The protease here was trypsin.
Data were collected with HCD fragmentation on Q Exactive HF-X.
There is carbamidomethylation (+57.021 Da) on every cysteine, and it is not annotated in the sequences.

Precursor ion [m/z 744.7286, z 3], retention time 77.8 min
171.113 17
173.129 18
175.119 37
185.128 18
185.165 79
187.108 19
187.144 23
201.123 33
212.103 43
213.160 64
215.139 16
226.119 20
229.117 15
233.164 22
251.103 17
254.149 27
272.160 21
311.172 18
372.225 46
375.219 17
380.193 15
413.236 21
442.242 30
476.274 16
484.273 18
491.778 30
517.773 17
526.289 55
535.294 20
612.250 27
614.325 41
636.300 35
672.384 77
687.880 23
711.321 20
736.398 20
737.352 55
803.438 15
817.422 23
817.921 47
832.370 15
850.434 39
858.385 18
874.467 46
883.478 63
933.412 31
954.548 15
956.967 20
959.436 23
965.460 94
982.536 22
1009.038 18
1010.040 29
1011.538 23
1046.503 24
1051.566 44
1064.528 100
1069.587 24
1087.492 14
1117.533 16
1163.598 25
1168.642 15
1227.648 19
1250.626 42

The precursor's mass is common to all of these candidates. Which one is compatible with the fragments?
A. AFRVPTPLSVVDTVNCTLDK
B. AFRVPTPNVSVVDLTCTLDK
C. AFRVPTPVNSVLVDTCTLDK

Answer: B

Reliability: very high
Fragment matches: y9+ (1064.53) | y8+ (965.46) | b6+ (672.38) | b8+ (883.48) | b10-H2O++ (526.29) | y6+ (737.35) | b10-H2O+ (1051.57) | int. PN (212.10) | y11+ (1250.63) | y7+ (850.43) | y5+ (636.30) | int. DL-CO (201.12) | b8++ (442.24) | b9++ (491.78) | y10+ (1163.60) | b10+ (1069.59) | int. LT-CO (187.14) | b9+ (982.54) | b10++ (535.29) | int. VS (187.11) | int. PNV (311.17) | b3+ (375.22) | int. LT (215.14) | y4+ (476.27) | b11+ (1168.64) | a9+ (954.55) | int. DL (229.12)